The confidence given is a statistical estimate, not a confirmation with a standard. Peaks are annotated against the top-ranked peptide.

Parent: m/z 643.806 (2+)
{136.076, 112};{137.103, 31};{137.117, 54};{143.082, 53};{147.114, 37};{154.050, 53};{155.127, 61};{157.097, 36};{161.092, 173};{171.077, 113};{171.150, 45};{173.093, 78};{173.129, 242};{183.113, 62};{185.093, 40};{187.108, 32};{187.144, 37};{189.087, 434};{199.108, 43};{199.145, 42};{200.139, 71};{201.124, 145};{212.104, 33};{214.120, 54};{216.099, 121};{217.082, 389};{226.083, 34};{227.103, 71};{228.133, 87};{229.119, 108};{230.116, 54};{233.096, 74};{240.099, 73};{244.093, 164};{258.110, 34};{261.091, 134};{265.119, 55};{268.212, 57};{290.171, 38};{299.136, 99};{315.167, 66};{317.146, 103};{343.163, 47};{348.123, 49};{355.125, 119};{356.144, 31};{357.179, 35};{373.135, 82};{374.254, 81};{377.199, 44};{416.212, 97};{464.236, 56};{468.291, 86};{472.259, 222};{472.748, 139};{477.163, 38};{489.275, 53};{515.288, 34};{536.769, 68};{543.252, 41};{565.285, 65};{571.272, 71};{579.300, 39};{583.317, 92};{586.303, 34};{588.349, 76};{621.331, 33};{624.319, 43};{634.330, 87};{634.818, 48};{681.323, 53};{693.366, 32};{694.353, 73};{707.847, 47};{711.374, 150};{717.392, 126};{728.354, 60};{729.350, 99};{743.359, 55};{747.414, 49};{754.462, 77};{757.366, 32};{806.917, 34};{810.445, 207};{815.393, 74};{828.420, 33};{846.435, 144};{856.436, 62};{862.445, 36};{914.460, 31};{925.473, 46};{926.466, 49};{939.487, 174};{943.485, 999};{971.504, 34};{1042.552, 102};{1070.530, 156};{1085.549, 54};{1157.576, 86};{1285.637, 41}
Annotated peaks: y1 = 155.127; y2 = 268.212; y4 = 468.291; y5 = 583.317; y6 = 711.374; y7 = 810.445; y8 = 939.487; y9 = 1070.530; b2 = 217.082; b3 = 348.123; b4 = 477.163; y1-H2O = 137.117; y6-H2O = 693.366; y6-NH3 = 694.353; a2 = 189.087; int. VQD = 343.163; int. EVQ = 357.179
Match: SEMEVQDAELK(+8) - firm
Modifications: a heavy SILAC label on K11 | Calculated monoisotopic mass: 1285.5951 Da | Share of listed intensity explained: 24% | Bond coverage: 8 of 10 | Protein match: Proliferation-associated protein 2G4 (PA2G4, Q9UQ80) | Protein positions: 345-355

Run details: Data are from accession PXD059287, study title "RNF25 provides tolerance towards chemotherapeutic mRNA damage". The sample derives from Homo sapiens. Recorded for this sample: strain: HAP1; material: cells; dose: 5 µM; time: 4 hours; extract: diGly (ubiquitin remnant) peptide enrichment. The protease here was trypsin. The mass spectrometer used was Q Exactive Plus, with HCD as the fragmentation method.